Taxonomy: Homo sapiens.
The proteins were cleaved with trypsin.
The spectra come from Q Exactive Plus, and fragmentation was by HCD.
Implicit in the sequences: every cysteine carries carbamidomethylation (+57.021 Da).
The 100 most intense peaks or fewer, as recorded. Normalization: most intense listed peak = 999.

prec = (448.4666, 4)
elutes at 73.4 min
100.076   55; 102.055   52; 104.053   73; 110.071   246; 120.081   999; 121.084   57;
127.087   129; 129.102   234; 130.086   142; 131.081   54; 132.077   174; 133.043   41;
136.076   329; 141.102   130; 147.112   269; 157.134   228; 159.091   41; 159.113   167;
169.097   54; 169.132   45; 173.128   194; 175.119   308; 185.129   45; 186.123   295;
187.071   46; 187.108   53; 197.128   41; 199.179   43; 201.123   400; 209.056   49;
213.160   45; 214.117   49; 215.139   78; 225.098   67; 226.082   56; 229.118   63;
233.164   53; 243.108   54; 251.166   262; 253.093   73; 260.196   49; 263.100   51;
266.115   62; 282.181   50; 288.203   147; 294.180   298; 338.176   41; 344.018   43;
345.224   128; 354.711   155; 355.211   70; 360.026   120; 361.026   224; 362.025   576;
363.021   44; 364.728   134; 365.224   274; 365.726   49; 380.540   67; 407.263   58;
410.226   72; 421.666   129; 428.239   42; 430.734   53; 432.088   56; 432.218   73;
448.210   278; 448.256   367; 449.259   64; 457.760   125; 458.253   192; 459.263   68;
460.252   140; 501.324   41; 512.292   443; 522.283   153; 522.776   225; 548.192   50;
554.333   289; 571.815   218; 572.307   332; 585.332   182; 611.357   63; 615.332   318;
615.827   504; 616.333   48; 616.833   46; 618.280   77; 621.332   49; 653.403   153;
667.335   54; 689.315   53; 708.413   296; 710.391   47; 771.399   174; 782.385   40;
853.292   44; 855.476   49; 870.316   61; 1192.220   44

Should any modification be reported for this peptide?
No modification to report.

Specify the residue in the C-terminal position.
That is arginine (R).

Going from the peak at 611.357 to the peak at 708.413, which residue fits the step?
Here the gap is 97.056, a match for proline (P) with its residue mass of 97.053.

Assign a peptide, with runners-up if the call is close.
NVCYDHFFPVSHIR
Estimated confidence: 99%

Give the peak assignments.
- 175.119: y1 +R
- 288.203: y2 +I
- 512.292: y4 +SH
- 611.357: y5 +V
- 708.413: y6 +P
- 354.711: y6^2+
- 855.476: y7 +F
- 428.239: y7^2+
- 380.540: y9^3+ +HF
- 214.117: b2 +NV
- 186.123: a2
- 110.071: immonium H
- 120.081: immonium F
- 133.043: immonium C(cam)
- 136.076: immonium Y
- 121.084: immonium F isotope
- 355.211: y6^2+ isotope

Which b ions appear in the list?
b2.